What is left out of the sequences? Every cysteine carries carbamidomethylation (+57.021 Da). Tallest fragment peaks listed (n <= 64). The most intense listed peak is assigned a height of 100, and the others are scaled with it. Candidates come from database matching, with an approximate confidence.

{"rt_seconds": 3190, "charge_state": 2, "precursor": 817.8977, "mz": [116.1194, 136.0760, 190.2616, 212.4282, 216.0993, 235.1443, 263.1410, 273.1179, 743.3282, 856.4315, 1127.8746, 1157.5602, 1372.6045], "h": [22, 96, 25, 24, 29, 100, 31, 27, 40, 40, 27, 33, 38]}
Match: YVSQGMILSAEHDGK, 90%
Modifications: none; Chemical formula: C70H111N19O24S; Calculated mass: 1633.7770 Da; Precursor error: +2.3 ppm; Cleavages seen: 4 of 14; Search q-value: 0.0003; Source protein: Methionine--tRNA ligase (metG, P67580); Position in protein: 634-648; Measured neutral mass: 1633.781 Da; Order taken from the database: Y1-V2, S3-Q4, G5-I7, S9-K15
Ion assignments: 136.0760: Y immonium | 216.0993: internal SQ | 235.1443: a2 | 263.1410: b2 | 273.1179: internal SQG | 743.3282: y7 | 856.4315: y8 | 1157.5602: y11

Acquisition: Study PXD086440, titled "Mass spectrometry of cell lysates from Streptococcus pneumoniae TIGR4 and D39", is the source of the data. Species in the dataset: Streptococcus pneumoniae TIGR4 and Streptococcus pneumoniae D39. The sample: strain: TIGR4; genotype: wild type; material: cell lysate; extract: size-exclusion fractions 4-5, >10 kDa, SDS-PAGE band. The protein sample was treated with trypsin for digestion. MS used: Q Exactive HF.